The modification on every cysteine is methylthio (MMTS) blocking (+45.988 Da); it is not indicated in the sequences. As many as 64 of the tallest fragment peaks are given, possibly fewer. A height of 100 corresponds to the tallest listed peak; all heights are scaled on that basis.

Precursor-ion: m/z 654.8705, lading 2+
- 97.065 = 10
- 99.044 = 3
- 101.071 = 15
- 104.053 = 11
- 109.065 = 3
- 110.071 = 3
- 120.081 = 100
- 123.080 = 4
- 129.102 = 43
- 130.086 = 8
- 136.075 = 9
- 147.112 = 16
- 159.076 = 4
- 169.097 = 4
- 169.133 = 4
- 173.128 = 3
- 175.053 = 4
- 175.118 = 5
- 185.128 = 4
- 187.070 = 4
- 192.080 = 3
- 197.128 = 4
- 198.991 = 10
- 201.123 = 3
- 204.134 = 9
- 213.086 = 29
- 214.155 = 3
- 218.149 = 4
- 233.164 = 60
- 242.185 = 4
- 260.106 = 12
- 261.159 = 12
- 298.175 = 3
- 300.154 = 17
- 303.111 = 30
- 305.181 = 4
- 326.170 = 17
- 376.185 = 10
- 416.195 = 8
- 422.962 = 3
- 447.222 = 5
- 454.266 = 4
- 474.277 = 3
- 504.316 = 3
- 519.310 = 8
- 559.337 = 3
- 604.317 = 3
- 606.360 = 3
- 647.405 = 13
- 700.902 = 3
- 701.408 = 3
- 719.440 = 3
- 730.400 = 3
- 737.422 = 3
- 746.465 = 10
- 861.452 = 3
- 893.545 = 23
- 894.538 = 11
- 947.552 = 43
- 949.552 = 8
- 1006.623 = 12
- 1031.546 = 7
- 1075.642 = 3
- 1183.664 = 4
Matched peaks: 120.081 -> Imm-F | 129.102 -> y1-H2O+ | 303.111 -> b2+ | 893.545 -> y8+ | 147.112 -> y1+ | 101.071 -> Imm-Q | 647.405 -> y6+ | 1006.623 -> y9+ | 104.053 -> Imm-M | 746.465 -> y7+ | 204.134 -> y2+ | 416.195 -> b3+ | 519.310 -> y5+ | 130.086 -> y1-NH3+ | 175.053 -> b1+ | 305.181 -> y3+ | 559.337 -> y10-NH3++
Best candidate: [Carbamyl]-MQIFVKTLTGK - 0.85
Modifications: carbamylation on the N-terminus
Molecular formula: C59H101N15O16S
Explained intensity: 46%
Bond coverage: 9 of 10
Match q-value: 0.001

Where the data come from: This one is from Saccharomyces cerevisiae. Sample details: material: whole cell lysate, affinity pulldown eluate; medium: YPD; time: mid-exponential phase. enzyme=trypsin. Which instrument? Q Exactive.